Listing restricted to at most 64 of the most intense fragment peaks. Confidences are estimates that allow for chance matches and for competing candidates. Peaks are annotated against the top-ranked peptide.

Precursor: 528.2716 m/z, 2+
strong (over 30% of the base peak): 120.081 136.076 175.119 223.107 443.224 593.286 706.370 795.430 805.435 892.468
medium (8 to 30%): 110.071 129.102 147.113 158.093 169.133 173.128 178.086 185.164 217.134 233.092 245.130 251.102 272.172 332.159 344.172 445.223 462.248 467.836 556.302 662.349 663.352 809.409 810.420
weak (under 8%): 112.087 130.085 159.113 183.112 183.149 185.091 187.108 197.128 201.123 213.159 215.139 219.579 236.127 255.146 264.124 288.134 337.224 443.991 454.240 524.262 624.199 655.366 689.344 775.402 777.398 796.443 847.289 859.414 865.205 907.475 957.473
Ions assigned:
175.119,y1
462.248,y3
593.286,y4
706.370,y5
805.435,y6
892.468,y7
251.102,b2
158.093,y1-NH3
344.172,y2-NH3
445.223,y3-NH3
689.344,y5-NH3
233.092,b2-H2O
332.159,b3-H2O
223.107,a2
159.113,SV-CO internal
185.164,VI-CO internal
187.108,SV internal
213.159,VI internal
245.130,IM internal
288.134,TW internal
112.087,imm. R-NH3
136.076,imm. Y
Proposed peptide: YSVIMTWR
Confidence in the match: almost certain, 99%
Modified residues: none
Formula: C49H74N12O12S
Monoisotopic mass: 1054.5270 Da
Error: +1.6 ppm
Intensity explained: 51%

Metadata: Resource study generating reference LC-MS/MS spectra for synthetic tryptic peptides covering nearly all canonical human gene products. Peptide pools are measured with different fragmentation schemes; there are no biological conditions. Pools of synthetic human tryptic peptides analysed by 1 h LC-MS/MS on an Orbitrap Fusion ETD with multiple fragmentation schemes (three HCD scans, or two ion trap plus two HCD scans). Recorded for this sample: run type: standard. Ions fragmented via HCD. Material: synthetic peptides.